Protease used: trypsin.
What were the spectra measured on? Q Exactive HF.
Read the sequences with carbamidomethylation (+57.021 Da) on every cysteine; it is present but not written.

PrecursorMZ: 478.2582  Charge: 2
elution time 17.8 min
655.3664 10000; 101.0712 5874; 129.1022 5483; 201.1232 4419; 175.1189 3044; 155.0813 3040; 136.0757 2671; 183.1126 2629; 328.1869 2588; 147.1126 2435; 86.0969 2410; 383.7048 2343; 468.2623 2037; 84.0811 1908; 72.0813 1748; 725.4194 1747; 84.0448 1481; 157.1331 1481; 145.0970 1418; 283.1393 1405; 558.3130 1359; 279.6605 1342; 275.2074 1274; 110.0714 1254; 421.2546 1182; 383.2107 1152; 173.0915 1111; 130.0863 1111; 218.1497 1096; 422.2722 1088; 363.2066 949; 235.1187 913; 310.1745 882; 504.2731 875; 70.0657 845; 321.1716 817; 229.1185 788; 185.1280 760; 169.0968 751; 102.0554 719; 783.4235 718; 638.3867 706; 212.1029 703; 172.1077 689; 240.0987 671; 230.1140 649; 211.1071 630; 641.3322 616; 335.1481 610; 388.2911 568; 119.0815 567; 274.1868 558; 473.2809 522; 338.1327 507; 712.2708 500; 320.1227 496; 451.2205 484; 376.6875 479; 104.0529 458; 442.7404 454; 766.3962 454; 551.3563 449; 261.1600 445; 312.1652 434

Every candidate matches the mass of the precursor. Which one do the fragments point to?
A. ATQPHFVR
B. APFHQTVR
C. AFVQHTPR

Option A: ATQPHFVR. Matches (b and y ions) = 10 for A, 4 for B and 2 for C.

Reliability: 0.99
Ions assigned: 175.1189 -> y1; 274.1868 -> y2; 421.2546 -> y3; 558.3130 -> y4; 279.6605 -> y4++; 655.3664 -> y5; 328.1869 -> y5++; 783.4235 -> y6; 442.7404 -> y7++; 173.0915 -> b2; 766.3962 -> y6-NH3; 383.7048 -> y6-NH3++; 155.0813 -> b2-H2O; 283.1393 -> b3-H2O; 145.0970 -> a2; 70.0657 -> Imm-P; 72.0813 -> Imm-V; 84.0448 -> Imm-Q-NH3; 101.0712 -> Imm-Q; 110.0714 -> Imm-H
Looks chimeric with: EVSSYIKK/2 at m/z 477.27, with 147.1126 -> y1; 229.1185 -> b2; 275.2074 -> y2; 388.2911 -> y3; 551.3563 -> y4; 638.3867 -> y5; 725.4194 -> y6